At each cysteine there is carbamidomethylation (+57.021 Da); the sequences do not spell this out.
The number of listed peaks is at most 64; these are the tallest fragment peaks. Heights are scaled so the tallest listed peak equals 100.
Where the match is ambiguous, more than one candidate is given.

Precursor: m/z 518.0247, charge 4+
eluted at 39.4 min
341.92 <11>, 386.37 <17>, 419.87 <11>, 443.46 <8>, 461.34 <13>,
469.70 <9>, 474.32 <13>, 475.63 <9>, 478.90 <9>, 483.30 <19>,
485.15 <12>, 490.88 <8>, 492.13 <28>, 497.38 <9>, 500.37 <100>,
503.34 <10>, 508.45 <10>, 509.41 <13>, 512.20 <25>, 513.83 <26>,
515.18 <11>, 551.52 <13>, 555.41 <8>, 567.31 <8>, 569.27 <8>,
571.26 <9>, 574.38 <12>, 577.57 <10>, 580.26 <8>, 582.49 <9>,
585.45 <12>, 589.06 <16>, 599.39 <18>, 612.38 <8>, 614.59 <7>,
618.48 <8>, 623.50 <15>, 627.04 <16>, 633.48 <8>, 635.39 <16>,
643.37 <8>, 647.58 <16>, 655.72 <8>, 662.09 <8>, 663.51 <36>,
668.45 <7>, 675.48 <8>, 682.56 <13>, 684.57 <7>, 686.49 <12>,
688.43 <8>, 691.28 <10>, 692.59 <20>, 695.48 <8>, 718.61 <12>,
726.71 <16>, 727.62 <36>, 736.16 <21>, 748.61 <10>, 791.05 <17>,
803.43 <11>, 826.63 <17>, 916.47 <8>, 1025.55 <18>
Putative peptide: SKSASLNDLKPQNSVNGGPR, 99%
Mods: none; Share of listed intensity explained: 35%; Cleavages seen: 11 of 19; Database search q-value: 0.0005; Protein match: Proline-rich transmembrane protein 2 isoform X1 (PRRT2, A0A6J0U1L7); Residues: 177-196; Precursor neutral mass: 2068.070 Da
Identified fragments: y4 (386.37), y5 (500.37), y6 (599.39), y7 (686.49), y10 (1025.55), y11^2+ (577.57), y14^2+ (748.61), b5 (461.34), b6 (574.38), b7 (688.43), b8 (803.43), b9 (916.47), b12^2+ (635.39), b13^2+ (692.59), b14^2+ (736.16), y5-NH3 (483.30), y7-H2O (668.45)

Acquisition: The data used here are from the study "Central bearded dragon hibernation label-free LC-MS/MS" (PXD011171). The analysed material came from Pogona vitticeps. Peptides were produced with trypsin as the protease. MS instrument: Orbitrap Fusion Lumos. Fragments were measured at unit resolution, so match them within 0.5 m/z.